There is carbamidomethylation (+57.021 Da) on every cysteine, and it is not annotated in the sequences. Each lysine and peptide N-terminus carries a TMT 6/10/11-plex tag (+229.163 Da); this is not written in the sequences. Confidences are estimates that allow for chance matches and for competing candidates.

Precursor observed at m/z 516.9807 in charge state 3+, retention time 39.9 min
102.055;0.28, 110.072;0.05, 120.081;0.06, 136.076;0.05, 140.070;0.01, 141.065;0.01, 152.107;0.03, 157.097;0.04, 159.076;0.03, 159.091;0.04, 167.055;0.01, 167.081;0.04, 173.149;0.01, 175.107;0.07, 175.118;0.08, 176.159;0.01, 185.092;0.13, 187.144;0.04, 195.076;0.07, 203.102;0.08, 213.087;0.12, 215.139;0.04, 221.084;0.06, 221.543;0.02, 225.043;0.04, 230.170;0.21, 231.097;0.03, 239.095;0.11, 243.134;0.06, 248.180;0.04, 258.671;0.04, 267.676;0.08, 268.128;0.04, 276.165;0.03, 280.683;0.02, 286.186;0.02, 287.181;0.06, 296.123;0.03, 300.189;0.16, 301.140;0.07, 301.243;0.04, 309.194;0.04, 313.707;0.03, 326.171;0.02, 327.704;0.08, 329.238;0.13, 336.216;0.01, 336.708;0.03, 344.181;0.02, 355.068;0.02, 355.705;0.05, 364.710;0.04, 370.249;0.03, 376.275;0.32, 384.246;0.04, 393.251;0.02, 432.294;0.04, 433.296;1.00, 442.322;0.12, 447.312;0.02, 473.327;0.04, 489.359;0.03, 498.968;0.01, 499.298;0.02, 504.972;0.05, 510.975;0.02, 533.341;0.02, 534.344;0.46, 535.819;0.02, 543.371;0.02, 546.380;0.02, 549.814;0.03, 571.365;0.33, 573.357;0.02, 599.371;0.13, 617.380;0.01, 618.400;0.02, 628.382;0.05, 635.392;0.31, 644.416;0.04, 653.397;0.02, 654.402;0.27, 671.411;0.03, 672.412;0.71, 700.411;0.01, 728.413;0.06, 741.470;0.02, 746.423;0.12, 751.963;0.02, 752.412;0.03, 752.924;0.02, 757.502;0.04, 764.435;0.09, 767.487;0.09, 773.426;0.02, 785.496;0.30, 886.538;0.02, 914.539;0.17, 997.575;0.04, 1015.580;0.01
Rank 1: VLETLETTGK
How sure: near certain, 99%
Theoretical neutral mass: 1547.9176 Da
Precursor error: +1.7 ppm
Matched intensity: 72%
Source protein: Adenylate kinase (adk, A0A6P1ZIH6)
Specificity: one end was not made by the enzyme
Residues whose order the peaks leave open: none
Peak identities:
376.275: y1
433.296: y2
534.344: y3
267.676: y3^2
635.392: y4
764.435: y5
329.238: b1
442.322: b2
571.365: b3
672.412: b4
785.496: b5
914.539: b6
1015.580: b7
258.671: y3-18^2
617.380: y4-18
309.194: y4-18^2
746.423: y5-18
654.402: b4-18
767.487: b5-18
997.575: b7-18
301.243: a1
543.371: a3
644.416: a4
757.502: a5
886.538: a6
510.975: p-18^3
141.065: internal TG-18
159.076: internal TG
175.107: internal TT-28
185.092: internal TT-18
187.144: internal TL-28
203.102: internal TT
213.087: internal ET-18
215.139: internal TL
231.097: internal ET
243.134: internal LE
326.171: internal LET-18
344.181: internal LET
102.055: Imm-E
230.170: tag ion

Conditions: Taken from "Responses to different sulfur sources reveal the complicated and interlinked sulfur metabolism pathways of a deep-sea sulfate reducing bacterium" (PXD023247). The sample comes from Oceanidesulfovibrio marinus. The sample: run type: fraction series; strain: CS1; material: cells. The digesting enzyme was trypsin. Note that the data were acquired on Q Exactive Plus with HCD fragmentation.